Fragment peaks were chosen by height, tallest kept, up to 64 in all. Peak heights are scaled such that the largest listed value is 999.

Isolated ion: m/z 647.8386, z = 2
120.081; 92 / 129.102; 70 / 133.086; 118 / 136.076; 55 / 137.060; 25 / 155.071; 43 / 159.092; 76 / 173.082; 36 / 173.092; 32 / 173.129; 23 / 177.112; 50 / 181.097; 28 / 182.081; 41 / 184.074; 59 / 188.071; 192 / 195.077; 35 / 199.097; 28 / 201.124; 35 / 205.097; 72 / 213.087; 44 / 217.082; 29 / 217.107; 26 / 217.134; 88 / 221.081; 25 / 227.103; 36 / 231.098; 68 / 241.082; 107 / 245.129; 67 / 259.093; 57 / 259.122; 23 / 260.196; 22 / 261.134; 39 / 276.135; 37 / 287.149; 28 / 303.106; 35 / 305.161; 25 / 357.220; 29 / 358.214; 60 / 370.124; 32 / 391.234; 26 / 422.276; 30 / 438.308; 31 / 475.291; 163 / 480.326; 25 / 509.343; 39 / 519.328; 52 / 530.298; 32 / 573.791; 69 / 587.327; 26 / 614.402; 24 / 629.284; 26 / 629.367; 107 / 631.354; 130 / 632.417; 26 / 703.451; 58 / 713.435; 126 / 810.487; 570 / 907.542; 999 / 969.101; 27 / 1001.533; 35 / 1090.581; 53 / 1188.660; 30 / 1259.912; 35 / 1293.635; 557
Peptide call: EEEPPPVKIAW
P(correct): 0.99
Mods: none
Elemental formula: C61H91N13O18
Precursor mass error: +1.7 ppm
Intensity explained: 47%
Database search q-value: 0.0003
Protein match: Histone-lysine N-methyltransferase NSD3 (NSD3, Q9BZ95)
Residues: 460-470
Protein's organism: Homo sapiens
Neutral mass: 1293.663 Da
Peak assignments:
159.092  Imm-W
205.097  y1
227.103  EP internal
231.098  a2
241.082  b2-H2O
259.093  b2
276.135  y2
357.220  y6 2+
370.124  b3-H2O
391.234  PPPV internal
422.276  PPVK internal
438.308  PVKI internal
509.343  PVKIA internal
519.328  PPPVK internal
632.417  PPPVKI internal
713.435  y6
810.487  y7
907.542  y8
1001.533  b9-H2O
1090.581  b10

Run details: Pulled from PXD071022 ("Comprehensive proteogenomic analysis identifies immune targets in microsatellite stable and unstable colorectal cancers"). Sample species: Homo sapiens. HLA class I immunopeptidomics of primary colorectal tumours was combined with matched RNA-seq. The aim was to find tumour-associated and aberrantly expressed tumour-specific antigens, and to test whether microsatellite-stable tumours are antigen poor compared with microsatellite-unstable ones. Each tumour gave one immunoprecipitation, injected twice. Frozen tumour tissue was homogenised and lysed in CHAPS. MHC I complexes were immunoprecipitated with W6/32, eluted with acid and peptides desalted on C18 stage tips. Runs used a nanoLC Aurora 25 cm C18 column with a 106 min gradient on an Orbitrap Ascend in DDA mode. Sample details: material: primary tumor tissue (sigmoid colon); clinical group: colon adenocarcinoma; extract: HLA class I peptides (W6/32 immunoprecipitation). The analysis was done without digesting the sample with a protease. The mass spectrometer was Orbitrap Ascend.